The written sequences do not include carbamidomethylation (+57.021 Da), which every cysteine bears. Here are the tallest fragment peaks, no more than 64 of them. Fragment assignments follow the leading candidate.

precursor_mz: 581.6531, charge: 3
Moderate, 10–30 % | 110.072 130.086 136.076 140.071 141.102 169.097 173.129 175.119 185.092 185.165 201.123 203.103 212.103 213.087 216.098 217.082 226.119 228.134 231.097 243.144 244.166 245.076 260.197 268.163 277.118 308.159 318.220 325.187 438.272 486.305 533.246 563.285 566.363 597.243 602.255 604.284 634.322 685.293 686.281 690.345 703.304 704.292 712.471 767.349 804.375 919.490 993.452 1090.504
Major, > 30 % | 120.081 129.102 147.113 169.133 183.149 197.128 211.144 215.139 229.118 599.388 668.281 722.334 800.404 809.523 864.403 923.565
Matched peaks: y1 +K = 147.113, y2 +P = 244.166, y4 +NK = 486.305, y5 +L = 599.388, y6 +I = 712.471, y7 +P = 809.523, y8 +N = 923.565, y1-H2O = 129.102, y1-NH3 = 130.086, b2-H2O = 212.103, b2-NH3 = 213.087, b5-H2O = 602.255, b6-H2O = 703.304, b6-NH3 = 704.292, int NPI = 325.187, int NPIL = 438.272, int PILNK = 566.363, imm F = 120.081
Candidates, best first: {"QTFENTVNPILNKPK": "firm, 99%"}
Modified residues: none
Elemental formula: C78H127N21O24
Theoretical neutral mass: 1741.9363 Da
Backbone bonds with an ion: 7 of 14
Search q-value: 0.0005
Measured neutral mass: 1741.937 Da

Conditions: The study's record names Spodoptera frugiperda and Trichoplusia ni. Sample conditions: strain: Sf21; material: cells; extract: tryptic peptides, high pH reversed-phase prefractionated; method: MaxQuant Andromeda peak list, HCD FTMS. Proteins were cut into peptides with trypsin. The software merged each recognised isotope cluster into one peak at charge 1.